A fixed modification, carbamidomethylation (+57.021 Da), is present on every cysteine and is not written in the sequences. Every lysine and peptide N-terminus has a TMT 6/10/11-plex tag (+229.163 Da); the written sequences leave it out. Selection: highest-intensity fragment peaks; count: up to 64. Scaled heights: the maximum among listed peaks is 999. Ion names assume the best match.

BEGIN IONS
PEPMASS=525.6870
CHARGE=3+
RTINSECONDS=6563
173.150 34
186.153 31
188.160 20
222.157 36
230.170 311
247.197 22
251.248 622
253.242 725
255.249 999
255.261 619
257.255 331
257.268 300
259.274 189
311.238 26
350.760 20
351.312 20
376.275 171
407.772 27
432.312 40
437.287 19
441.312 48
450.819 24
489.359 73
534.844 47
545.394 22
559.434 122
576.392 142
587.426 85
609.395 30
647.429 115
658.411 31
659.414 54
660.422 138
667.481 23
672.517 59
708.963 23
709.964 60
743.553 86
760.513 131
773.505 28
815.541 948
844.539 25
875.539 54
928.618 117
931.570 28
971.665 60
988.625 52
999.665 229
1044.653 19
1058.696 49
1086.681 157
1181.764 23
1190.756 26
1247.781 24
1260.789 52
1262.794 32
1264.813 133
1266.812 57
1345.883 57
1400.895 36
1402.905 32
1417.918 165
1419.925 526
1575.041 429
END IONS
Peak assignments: [(376.275, "y1 +K"), (489.359, "y2 +L"), (576.392, "y3 +S"), (647.429, "y4 +A"), (760.513, "y5 +L"), (875.539, "y6 +D"), (988.625, "y7 +L"), (587.426, "b1 +K"), (350.760, "b2^2+ +L"), (815.541, "b3 +D"), (928.618, "b4 +L"), (999.665, "b5 +A"), (534.844, "b6-18^2+"), (1181.764, "b7-18"), (559.434, "a1"), (672.517, "a2"), (971.665, "a5"), (1575.041, "parent"), (230.170, "cleaved tag")]
Peptide call: KLDLASLK [almost certain, 99%]
Elemental formula: C64[13C]12H134N13[15N]3O18
Theoretical neutral mass: 1574.0376 Da
Bonds covered: 7 of 7
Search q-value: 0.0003
Measured neutral mass: 1574.039 Da
Order not shown by the fragments: none

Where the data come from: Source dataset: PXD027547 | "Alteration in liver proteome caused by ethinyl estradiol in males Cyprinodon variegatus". Sample source (organism): Cyprinodon variegatus. Recorded for this sample: run type: fraction series; material: liver; sex: male; TMT mix: 5 ethinyl estradiol 100 ng/L pools and 5 solvent control (DMSO) pools; time: 7 days exposure. Proteolysis was carried out with trypsin. Acquisition was done on LTQ Orbitrap Elite.